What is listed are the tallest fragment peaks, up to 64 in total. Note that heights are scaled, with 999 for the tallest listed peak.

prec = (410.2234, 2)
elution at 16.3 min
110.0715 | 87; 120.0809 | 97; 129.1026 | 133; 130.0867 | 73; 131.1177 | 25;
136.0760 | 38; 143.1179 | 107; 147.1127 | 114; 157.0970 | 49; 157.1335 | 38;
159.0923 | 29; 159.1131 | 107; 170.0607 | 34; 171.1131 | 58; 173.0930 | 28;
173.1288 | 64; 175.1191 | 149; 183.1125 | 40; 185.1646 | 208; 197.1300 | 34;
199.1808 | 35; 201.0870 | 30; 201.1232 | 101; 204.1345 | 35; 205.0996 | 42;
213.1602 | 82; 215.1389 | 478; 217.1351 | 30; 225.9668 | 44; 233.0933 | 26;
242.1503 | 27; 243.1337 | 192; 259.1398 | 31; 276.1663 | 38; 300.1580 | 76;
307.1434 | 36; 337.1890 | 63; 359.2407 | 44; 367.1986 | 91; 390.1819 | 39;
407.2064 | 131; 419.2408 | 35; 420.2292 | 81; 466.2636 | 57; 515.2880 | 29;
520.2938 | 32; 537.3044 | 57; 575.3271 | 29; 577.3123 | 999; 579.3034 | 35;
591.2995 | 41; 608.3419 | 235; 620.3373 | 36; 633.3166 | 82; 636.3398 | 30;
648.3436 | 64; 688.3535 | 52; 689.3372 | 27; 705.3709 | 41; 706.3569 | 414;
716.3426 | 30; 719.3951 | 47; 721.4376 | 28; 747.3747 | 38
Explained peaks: 143.1179 (internal-GI-CO), 171.1131 (internal-GI), 175.1191 (y1), 205.0996 (internal-MT-CO), 215.1389 (a2), 233.0933 (internal-MT), 243.1337 (b2), 259.1398 (y2-NH3), 276.1663 (y2), 300.1580 (b3), 390.1819 (y3-NH3), 407.2064 (y3), 520.2938 (y4), 577.3123 (y5), 706.3569 (y6)
Putative peptide: LEGIMTR (99%)
Molecular formula: C34H62N10O11S
Error: +0.3 ppm
Explained intensity: 49%
Cleavages seen: 6 of 6
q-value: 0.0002
Precursor neutral mass: 818.432 Da

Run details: The origin of the sample is Scophthalmus maximus. Sample details: material: liver lipid droplets; time: 48 hours post-injection; treatment: PBS injection (control). Protease used: trypsin. Instrument used: Q Exactive HF. Fragmentation used: HCD.